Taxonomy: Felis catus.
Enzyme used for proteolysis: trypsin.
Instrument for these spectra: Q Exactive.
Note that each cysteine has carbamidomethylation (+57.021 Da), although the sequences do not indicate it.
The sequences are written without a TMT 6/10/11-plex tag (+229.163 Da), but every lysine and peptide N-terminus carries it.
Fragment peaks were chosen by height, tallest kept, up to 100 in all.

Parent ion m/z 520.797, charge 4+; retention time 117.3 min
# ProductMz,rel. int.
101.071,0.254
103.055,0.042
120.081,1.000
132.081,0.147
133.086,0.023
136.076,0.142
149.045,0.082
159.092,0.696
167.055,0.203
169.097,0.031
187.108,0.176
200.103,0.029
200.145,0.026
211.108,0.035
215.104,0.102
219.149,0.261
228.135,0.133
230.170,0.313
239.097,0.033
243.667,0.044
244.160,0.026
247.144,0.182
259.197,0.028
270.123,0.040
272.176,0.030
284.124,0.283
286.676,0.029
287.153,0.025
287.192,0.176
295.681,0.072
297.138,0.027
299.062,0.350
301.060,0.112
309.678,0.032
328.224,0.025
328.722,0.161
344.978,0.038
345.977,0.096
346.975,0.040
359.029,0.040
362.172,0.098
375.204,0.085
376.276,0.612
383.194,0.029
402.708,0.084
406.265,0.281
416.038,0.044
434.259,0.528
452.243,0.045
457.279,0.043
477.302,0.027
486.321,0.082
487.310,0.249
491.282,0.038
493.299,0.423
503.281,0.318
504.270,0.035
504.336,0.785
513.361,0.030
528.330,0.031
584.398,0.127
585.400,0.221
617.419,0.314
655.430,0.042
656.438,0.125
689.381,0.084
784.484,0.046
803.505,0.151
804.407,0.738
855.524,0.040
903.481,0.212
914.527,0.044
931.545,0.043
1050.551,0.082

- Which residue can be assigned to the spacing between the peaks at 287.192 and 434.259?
  The distance between the peaks is 147.067, which fits the residue mass of phenylalanine (F), 147.068.

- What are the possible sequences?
  1. GFSPADVFVQWLQK (99%)

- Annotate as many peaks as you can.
  * 376.276 = y(1)
* 504.336 = y(2)
* 617.419 = y(3)
* 803.505 = y(4)
* 931.545 = y(5)
* 287.192 = b(1)
* 434.259 = b(2)
* 689.381 = b(5)
* 804.407 = b(6)
* 903.481 = b(7)
* 1050.551 = b(8)
* 486.321 = y(2)-H2O
* 487.310 = y(2)-NH3
* 244.160 = y(2)-NH3++
* 914.527 = y(5)-NH3
* 503.281 = b(3)-H2O
* 259.197 = a(1)
* 406.265 = a(2)
* 493.299 = a(3)
* 169.097 = int PA
* 187.108 = int DV-CO
* 215.104 = int DV
* 219.149 = int VF-CO
* 228.135 = int VQ
* 247.144 = int VF
* 284.124 = int PAD
* 362.172 = int DVF
* 375.204 = int FVQ
* 383.194 = int PADV
* 101.071 = Imm-Q
* 120.081 = Imm-F
* 159.092 = Imm-W
* 230.170 = cleaved tag

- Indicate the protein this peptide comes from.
  Ig-like domain-containing protein (A0ABI7X151), residues 17 to 30.

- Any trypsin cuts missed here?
  The peptide contains none.

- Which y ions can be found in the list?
  y1, y2, y3, y4 and y5.

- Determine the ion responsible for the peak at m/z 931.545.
  m/z 931.545 corresponds to y(5), i.e. the last 5 residues (QWLQK), charge 1+.